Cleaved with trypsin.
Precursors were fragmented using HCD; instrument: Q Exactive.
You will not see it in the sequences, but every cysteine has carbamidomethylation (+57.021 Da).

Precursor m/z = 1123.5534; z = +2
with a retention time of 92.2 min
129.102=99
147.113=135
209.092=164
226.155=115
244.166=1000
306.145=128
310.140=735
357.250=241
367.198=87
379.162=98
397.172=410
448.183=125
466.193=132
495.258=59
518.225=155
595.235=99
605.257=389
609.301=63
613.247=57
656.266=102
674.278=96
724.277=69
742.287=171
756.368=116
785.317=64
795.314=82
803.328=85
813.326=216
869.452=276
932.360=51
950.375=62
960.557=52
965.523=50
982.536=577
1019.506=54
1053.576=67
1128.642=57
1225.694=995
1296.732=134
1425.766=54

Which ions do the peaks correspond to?
y1 +K: 147.113
y2 +P: 244.166
y3 +I: 357.250
y8: 960.557
y10 +PA: 1128.642
y11 +P: 1225.694
y12 +A: 1296.732
y13 +E: 1425.766
y19++: 1019.506
b2 +(-17.03)-QP: 209.092
b3 +P: 306.145
b5 +PD: 518.225
b6 +S: 605.257
b9 +SEE: 950.375
y1-H2O: 129.102
y2-H2O: 226.155
b7-H2O: 674.278
b8-H2O: 803.328
b9-H2O: 932.360
internal PPD: 310.140
internal PPAT: 367.198
internal PPDS: 397.172
internal PPATQ: 495.258
internal PPATQN: 609.301
internal PPDSSE: 613.247

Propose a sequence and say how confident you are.
#1 (-17.03)-QPPPDSSEEAPPATQNFIIPK 99%

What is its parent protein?
Serine/threonine-protein phosphatase 2A activator (PTPA, Q15257, Homo sapiens), residues 7 to 27.

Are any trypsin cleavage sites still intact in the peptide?
Missed sites: 0.

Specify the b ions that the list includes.
b2, b3, b5, b6 and b9.